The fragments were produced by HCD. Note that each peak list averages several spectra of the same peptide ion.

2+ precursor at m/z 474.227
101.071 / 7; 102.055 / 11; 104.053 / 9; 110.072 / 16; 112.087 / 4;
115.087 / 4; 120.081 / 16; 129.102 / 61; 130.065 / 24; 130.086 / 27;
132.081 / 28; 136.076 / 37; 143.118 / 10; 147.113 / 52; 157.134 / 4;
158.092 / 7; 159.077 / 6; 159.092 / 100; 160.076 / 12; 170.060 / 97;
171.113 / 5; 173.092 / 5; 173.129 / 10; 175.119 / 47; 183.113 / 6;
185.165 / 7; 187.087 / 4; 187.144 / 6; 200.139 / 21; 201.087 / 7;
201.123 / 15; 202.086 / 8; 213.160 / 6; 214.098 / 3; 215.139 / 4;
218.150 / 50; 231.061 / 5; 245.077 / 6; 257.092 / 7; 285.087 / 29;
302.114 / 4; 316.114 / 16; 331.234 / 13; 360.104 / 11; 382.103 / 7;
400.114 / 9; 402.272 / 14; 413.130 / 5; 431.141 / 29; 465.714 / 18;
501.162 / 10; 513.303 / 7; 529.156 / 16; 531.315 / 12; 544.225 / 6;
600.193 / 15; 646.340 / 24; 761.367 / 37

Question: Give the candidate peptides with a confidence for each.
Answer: WDDEAIAK (prob. 99%)

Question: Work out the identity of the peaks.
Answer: y(1) 147.113, y(2) 218.150, y(3) 331.234, y(4) 402.272, y(5) 531.315, y(6) 646.340, y(7) 761.367, b(2) 302.114, y(1)-H2O 129.102, y(1)-NH3 130.086, y(2)-H2O 200.139, y(2)-NH3 201.123, y(5)-H2O 513.303, p-NH3²⁺ 465.714, int(DEA) 316.114, int(DDE) 360.104, int(DDEA) 431.141, imm(E) 102.055, imm(W) 159.092

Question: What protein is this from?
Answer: Phosphate-binding protein PstS (pstS, P0AG82), residues 136 to 143.

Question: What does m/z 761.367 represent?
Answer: Ion: y(7). m/z: 761.367. Corresponds to the last 7 residues (DDEAIAK), charge 1+.

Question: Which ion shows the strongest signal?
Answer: m/z 159.092 represents imm(W), namely the immonium ion of tryptophan.